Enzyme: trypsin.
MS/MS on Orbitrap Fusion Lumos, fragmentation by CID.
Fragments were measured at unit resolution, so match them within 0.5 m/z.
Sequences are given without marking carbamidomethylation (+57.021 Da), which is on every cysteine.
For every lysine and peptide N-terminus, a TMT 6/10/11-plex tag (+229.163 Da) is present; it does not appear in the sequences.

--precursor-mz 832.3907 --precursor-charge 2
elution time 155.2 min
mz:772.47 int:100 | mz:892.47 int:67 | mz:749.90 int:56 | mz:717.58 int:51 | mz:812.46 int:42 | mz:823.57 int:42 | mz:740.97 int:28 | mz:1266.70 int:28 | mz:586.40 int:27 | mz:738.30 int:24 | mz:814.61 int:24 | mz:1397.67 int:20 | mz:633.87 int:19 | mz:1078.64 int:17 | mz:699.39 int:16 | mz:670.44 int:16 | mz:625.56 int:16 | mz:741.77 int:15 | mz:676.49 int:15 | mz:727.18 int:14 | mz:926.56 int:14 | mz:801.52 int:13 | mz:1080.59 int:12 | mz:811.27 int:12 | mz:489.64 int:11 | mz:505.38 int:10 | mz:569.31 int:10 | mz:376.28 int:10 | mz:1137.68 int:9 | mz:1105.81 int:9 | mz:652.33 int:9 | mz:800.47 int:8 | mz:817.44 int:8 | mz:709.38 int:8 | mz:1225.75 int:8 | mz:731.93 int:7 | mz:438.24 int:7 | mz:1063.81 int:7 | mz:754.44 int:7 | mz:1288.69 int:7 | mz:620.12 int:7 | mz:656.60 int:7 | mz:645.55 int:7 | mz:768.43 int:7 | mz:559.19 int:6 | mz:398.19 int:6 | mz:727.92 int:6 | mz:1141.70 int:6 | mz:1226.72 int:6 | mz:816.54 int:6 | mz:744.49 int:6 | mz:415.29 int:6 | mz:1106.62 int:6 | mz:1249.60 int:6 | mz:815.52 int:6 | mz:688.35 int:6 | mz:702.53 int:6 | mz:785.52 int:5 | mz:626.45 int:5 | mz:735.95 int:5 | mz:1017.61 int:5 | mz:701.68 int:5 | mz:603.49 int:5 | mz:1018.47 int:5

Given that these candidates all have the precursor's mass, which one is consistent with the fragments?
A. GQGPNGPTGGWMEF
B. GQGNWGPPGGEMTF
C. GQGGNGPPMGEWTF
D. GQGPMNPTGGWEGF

GQGNWGPPGGEMTF, option B.

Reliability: very strong
Identified fragments: 415.29 -> b2+ | 569.31 -> b4-NH3+ | 586.40 -> b4+ | 738.30 -> y7+ | 744.49 -> a5+ | 754.44 -> b5-H2O+ | 772.47 -> b5+ | 801.52 -> a6+ | 812.46 -> b6-NH3+ | 817.44 -> y8-H2O+ | 823.57 -> precursor-H2O++ | 892.47 -> y9+ | 926.56 -> b7+ | 1078.64 -> y10+ | 1080.59 -> b9+ | 1137.68 -> b10+ | 1266.70 -> b11+ | 1397.67 -> b12+